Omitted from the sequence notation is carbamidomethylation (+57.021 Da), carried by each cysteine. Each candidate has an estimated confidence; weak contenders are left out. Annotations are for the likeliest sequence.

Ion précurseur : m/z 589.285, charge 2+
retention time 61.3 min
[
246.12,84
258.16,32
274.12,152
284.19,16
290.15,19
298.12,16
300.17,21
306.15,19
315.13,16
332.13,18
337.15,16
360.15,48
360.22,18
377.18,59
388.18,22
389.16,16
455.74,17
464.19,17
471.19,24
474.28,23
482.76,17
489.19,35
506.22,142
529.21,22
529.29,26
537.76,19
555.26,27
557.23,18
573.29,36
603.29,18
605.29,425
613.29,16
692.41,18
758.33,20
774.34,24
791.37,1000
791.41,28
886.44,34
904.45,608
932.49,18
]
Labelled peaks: 791.37 (y6); 904.45 (y7); 605.29 (y5); 274.12 (b2); 506.22 (y4); 246.12 (a2); 377.18 (y3); 360.15 (y3-NH3); 573.29 (b4); 489.19 (y4-NH3); 886.44 (y7-H2O); 555.26 (b4-H2O); 774.34 (y6-NH3); 290.15 (y2)
Proposed sequence: SWIWVESDR (prob. 0.99)
Explained intensity: 84%
Bonds covered: 6 of 8
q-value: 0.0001
Neutral mass: 1176.555 Da
Order not shown by the fragments: S1-W2, D8-R9

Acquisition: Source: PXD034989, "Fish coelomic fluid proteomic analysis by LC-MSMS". The proteins underwent trypsin digestion. For these measurements the instrument was timsTOF Pro.